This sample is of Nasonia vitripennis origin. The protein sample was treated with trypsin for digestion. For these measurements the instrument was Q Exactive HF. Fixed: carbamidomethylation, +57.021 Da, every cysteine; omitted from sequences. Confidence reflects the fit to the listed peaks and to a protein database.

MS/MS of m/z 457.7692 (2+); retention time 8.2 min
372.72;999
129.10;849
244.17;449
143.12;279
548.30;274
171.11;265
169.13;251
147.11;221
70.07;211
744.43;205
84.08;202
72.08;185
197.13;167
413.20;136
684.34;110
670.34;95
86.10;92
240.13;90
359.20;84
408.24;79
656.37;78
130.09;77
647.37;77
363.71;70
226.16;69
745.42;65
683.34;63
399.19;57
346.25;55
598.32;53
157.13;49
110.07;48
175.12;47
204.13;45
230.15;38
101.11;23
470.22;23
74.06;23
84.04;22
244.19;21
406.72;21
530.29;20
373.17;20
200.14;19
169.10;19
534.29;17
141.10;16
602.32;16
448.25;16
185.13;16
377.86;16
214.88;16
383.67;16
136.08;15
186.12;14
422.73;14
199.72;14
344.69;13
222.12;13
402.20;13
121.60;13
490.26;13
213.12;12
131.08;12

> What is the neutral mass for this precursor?
913.524 Da, the result of (m/z minus 1.00728) times 2.

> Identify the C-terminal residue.
K = lysine.

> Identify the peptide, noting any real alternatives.
  VAPVSDAKK (almost certain)

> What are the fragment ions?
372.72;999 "y7++"
129.10;849 "y1-H2O"
244.17;449 "unassigned"
143.12;279 "a2"
548.30;274 "y5"
171.11;265 "b2"
169.13;251 "PV-CO internal"
147.11;221 "y1"
70.07;211 "imm. P"
744.43;205 "y7"
84.08;202 "imm. K-NH3"
72.08;185 "imm. V"
197.13;167 "PV internal"
413.20;136 "unassigned"
684.34;110 "unassigned"
670.34;95 "unassigned"
86.10;92 "unassigned"
240.13;90 "unassigned"
359.20;84 "unassigned"
408.24;79 "y8++"
656.37;78 "unassigned"
130.09;77 "y1-NH3"
647.37;77 "y6"
363.71;70 "y7-H2O++"
226.16;69 "unassigned"
745.42;65 "unassigned"
683.34;63 "unassigned"
399.19;57 "PVSD internal"
346.25;55 "y3"
598.32;53 "PVSDAK internal"
157.13;49 "unassigned"
110.07;48 "unassigned"
175.12;47 "unassigned"
204.13;45 "unassigned"
230.15;38 "unassigned"
101.11;23 "imm. K"
470.22;23 "unassigned"
74.06;23 "unassigned"
84.04;22 "unassigned"
244.19;21 "unassigned"
406.72;21 "unassigned"
530.29;20 "y5-H2O"
373.17;20 "VSDA internal"
200.14;19 "AK internal"
169.10;19 "AP internal"
534.29;17 "unassigned"
141.10;16 "AP-CO internal"
602.32;16 "unassigned"
448.25;16 "unassigned"
185.13;16 "unassigned"
377.86;16 "unassigned"
214.88;16 "unassigned"
383.67;16 "unassigned"
136.08;15 "unassigned"
186.12;14 "unassigned"
422.73;14 "unassigned"
199.72;14 "unassigned"
344.69;13 "unassigned"
222.12;13 "unassigned"
402.20;13 "unassigned"
121.60;13 "unassigned"
490.26;13 "unassigned"
213.12;12 "unassigned"
131.08;12 "unassigned"

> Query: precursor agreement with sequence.
The error is +0.6 ppm, given a calculated m/z of 457.7689.

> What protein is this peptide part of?
Calponin-homology (CH) domain-containing protein (A0A7M7QGZ6), residues 465 to 473; number of other genes with the same peptide: 2.